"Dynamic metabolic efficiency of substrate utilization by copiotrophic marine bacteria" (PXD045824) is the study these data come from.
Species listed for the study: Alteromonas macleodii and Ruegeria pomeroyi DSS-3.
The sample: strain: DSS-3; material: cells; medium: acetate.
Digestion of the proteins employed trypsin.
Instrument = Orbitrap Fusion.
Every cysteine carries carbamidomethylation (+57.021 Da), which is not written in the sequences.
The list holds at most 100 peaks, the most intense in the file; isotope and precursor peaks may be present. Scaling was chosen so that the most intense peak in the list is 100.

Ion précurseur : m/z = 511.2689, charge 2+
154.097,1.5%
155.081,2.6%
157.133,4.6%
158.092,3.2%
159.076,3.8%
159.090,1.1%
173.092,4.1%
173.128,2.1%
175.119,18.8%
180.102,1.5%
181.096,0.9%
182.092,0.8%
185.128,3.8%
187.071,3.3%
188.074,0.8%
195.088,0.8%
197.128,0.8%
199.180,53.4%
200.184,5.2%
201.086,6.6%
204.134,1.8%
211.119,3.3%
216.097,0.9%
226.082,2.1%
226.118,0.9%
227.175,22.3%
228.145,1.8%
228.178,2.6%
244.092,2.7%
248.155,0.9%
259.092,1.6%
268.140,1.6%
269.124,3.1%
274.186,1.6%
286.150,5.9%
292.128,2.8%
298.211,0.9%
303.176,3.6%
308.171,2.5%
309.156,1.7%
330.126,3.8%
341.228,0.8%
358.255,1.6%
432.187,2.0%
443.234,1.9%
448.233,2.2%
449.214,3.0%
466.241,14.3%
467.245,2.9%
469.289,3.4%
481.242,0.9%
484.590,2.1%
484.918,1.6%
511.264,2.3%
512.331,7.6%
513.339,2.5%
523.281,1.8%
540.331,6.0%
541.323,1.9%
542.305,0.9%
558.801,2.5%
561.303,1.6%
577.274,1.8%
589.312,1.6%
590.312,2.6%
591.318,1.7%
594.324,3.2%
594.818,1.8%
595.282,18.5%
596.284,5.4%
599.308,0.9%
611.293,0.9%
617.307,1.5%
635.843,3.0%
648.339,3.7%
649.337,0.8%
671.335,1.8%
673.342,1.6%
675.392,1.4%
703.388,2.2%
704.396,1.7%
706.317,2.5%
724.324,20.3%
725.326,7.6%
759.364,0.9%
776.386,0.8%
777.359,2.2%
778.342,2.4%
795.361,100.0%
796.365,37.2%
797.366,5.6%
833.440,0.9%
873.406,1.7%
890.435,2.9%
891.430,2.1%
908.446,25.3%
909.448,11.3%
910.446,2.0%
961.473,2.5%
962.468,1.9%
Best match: ILAEEYQR
Match confidence: almost certain, 99%
Other contenders: n/a
PTMs: none
Chemical formula: C45H72N12O15
Theoretical neutral mass: 1020.5240 Da
Error: -0.7 ppm
Share of listed intensity explained: 76%
Bonds covered: 7 of 7
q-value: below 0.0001
Protein: Hydrolase, TatD family (SPO2742, Q5LPV7)
Taxon: Ruegeria pomeroyi
Precursor neutral mass: 1020.523 Da
Explained peaks:
ion	m/z
internal LA-CO	157.133
y1-NH3	158.092
internal AE-CO	173.092
y1	175.119
internal LA	185.128
a2	199.180
a2 M+1	200.184
internal AE	201.086
b2	227.175
b2 M+1	228.178
internal EE	259.092
y2-NH3	286.150
internal YQ	292.128
b3	298.211
y2	303.176
internal AEE	330.126
y3-NH3	449.214
y3	466.241
y3 M+1	467.245
precursor++	511.264
y4-H2O	577.274
y4	595.282
y4 M+1	596.284
y5-H2O	706.317
y5	724.324
y5 M+1	725.326
y6-H2O	777.359
y6-NH3	778.342
y6	795.361
y6 M+1	796.365
y6 M+2	797.366
y7-H2O	890.435
y7	908.446
y7 M+1	909.448
y7 M+2	910.446